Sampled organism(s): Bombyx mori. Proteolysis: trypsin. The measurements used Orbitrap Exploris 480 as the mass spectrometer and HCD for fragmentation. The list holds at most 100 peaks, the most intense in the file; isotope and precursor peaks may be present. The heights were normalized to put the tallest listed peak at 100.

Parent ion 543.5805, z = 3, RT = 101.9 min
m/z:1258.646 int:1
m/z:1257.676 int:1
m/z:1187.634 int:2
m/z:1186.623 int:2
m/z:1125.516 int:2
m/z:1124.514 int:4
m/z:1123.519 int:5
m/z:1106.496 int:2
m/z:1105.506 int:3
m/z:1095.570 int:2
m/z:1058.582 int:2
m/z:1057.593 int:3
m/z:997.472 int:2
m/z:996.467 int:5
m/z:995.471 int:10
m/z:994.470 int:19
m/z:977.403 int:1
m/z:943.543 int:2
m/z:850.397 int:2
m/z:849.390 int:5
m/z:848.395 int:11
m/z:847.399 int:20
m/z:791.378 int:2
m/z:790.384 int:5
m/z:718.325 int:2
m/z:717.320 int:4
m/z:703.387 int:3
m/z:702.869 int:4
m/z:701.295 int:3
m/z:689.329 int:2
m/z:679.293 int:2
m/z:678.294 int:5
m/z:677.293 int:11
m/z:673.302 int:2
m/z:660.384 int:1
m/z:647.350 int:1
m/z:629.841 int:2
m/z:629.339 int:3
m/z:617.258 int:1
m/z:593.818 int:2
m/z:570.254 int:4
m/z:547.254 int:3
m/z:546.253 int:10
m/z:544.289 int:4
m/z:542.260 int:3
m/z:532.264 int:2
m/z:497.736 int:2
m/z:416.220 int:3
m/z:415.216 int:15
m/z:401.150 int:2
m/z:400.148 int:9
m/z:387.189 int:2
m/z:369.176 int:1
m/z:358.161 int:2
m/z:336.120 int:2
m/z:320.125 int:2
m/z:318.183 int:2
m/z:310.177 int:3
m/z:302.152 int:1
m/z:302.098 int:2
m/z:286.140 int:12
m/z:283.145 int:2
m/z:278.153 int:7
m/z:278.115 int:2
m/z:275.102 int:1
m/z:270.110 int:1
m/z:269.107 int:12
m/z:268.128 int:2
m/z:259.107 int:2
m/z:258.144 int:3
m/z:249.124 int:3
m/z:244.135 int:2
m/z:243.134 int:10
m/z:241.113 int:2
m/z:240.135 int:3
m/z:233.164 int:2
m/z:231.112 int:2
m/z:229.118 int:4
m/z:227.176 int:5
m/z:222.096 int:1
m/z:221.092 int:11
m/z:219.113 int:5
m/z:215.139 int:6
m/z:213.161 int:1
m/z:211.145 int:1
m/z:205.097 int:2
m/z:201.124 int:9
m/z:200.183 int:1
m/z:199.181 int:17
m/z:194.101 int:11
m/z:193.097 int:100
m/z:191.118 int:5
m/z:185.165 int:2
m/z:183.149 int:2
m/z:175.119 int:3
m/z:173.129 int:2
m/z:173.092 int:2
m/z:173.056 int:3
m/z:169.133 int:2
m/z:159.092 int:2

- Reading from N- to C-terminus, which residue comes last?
  Lysine, written K.

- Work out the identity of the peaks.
  y2+ = 278.153, y3+ = 415.216, y4+ = 546.253, y5+ = 677.293, y6+ = 790.384, y7+ = 847.399, y8+ = 994.470, y8++ = 497.736, y9+ = 1123.519, b2+ = 221.092, b3+ = 278.115, y9-H2O+ = 1105.506, b6-H2O+ = 617.258, a2+ = 193.097, int GD = 173.056, int DL-CO = 201.124, int FG = 205.097, int LE-CO = 215.139, int DL = 229.118, int MH-CO = 241.113, int LE = 243.134, int MH = 269.107, int GDL = 286.140, int GLM = 302.152, int FGL = 318.183, int YGD = 336.120, int DLE = 358.161, int MMH = 400.148, a2+ isotope = 194.101, b2+ isotope = 222.096, int LE isotope = 244.135, int MH isotope = 270.110, int MMH isotope = 401.150, y3+ isotope = 416.220, y4+ isotope = 547.254, y5+ isotope = 678.294, y5+ 2nd isotope = 679.293, y7+ isotope = 848.395, y8+ isotope = 995.471, y8+ 2nd isotope = 996.467, y8+ 3rd isotope = 997.472, y9+ isotope = 1124.514, y9+ 2nd isotope = 1125.516

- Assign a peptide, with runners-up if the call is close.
  - GYGDLEFGLMMHMK (99%)

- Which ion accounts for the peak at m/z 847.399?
  m/z 847.399, ion y7+, the last 7 residues (GLMMHMK), charge 1+.

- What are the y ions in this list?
  y2, y3, y4, y5, y6, y7, y8 and y9.

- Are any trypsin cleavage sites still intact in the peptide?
  Count: 0.

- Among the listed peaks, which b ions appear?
  b2 and b3.